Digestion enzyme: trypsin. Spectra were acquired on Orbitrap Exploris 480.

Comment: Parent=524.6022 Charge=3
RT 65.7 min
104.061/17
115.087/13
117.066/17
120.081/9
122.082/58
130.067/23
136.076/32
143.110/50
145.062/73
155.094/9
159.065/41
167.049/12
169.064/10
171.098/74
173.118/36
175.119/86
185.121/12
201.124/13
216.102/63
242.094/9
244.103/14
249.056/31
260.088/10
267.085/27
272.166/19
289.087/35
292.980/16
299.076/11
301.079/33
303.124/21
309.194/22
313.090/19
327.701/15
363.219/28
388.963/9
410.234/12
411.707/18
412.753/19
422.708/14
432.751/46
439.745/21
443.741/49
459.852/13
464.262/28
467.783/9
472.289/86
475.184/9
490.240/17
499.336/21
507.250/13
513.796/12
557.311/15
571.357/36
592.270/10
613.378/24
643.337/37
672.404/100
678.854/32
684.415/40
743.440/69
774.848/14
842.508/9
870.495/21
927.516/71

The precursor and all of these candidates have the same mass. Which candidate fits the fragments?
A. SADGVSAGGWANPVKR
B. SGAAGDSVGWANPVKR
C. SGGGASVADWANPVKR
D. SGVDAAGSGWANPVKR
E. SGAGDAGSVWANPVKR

Candidate B: SGAAGDSVGWANPVKR.

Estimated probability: 99%
Peaks accounted for: a2+ (117.066) | b2+ (145.062) | y1+ (175.119) | internal GDS (260.088) | y8++ (464.262) | y4+ (499.336) | y9++ (513.796) | y10++ (557.311) | y5+ (613.378) | y12++ (643.337) | y13++ (678.854) | y6+ (684.415) | y7+ (870.495) | y8+ (927.516)